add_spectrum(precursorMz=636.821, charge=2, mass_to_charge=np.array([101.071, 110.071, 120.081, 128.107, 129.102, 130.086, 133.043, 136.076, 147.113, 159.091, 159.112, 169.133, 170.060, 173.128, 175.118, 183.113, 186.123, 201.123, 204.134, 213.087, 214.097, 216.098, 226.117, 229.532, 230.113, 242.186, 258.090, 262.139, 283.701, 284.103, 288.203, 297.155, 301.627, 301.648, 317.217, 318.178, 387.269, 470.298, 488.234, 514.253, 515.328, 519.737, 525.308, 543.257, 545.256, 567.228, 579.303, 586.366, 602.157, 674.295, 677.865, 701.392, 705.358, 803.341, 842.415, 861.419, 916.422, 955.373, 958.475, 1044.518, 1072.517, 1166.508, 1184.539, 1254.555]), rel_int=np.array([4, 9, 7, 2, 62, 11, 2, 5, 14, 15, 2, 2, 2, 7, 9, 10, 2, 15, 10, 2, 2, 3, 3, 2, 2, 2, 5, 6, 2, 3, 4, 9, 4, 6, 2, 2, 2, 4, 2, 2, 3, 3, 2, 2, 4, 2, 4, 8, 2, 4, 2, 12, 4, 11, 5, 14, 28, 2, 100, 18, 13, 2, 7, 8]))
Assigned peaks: 958.475 (y8); 201.123 (b2); 861.419 (y7); 1072.517 (y9); 701.392 (y6); 183.113 (b2-H2O); 175.118 (y1); 297.155 (b3-H2O); 586.366 (y5); 173.128 (a2); 101.071 (Imm-Q); 288.203 (y2); 515.328 (y4); 387.269 (y3); 133.043 (Imm-C(cam))
Peptide: VTNPC(cam)DAQVIR (0.99)
Elemental formula: C52H89N17O18S; Monoisotopic mass: 1271.6292 Da; Share of listed intensity explained: 41%; Taxon: Xenopus laevis; Observed mass: 1271.627 Da; Order not shown by the fragments: V1-T2

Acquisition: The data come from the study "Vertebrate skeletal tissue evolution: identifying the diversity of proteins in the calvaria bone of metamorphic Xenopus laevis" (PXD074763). Sample source (organism): Xenopus laevis. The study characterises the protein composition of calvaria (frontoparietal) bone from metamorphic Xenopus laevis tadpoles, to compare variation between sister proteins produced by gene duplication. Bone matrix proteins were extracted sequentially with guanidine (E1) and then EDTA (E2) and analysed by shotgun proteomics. The sample: material: calvaria bone (frontoparietal); time: stage NF60 (metamorphic tadpole). Enzyme used for proteolysis: trypsin. The mass spectrometer was Q Exactive HF-X. Note that fragments of known charge are reported as if singly charged.